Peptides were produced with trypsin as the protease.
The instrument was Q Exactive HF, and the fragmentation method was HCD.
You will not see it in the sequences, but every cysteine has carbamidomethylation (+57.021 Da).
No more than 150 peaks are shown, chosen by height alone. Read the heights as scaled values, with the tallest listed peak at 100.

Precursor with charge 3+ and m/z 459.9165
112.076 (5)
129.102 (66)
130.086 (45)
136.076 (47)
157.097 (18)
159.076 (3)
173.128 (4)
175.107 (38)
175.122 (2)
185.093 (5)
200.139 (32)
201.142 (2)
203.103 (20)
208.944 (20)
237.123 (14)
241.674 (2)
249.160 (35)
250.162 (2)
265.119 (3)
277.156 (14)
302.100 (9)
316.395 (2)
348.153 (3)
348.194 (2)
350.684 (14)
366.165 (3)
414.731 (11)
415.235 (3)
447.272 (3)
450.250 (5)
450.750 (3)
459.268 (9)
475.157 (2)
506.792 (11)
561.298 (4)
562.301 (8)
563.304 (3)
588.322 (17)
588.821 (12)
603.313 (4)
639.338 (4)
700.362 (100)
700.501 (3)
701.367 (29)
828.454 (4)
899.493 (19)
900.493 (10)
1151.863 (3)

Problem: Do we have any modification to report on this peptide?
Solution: Modifications to report: none.

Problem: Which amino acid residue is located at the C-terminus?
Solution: R = arginine.

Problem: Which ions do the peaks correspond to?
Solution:
  603.313 y5+
  700.362 y6+ +P
  350.684 y6++
  828.454 y7+ +K
  414.731 y7++
  899.493 y8+ +A
  450.250 y8++
  506.792 y9++ +I
  588.322 y10++ +Y
  203.103 b2+ +TT
  366.165 b3+ +Y
  185.093 b2-H2O+
  348.153 b3-H2O+
  175.107 a2+
  200.139 int. AK
  237.123 int. TY-CO
  249.160 int. YI-CO
  265.119 int. TY
  277.156 int. YI
  348.194 int. YIA
  136.076 Y immonium
  201.142 int. AK 13C
  250.162 int. YI-CO 13C
  415.235 y7++ 13C
  450.750 y8++ 13C
  588.821 y10++ 13C
  701.367 y6+ 13C
  900.493 y8+ 13C

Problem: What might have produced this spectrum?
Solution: TTYIAKPGEIER [99%]

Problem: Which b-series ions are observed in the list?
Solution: b2 and b3.

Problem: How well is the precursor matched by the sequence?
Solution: Theoretical m/z = 459.9173, thus error = -1.7 ppm.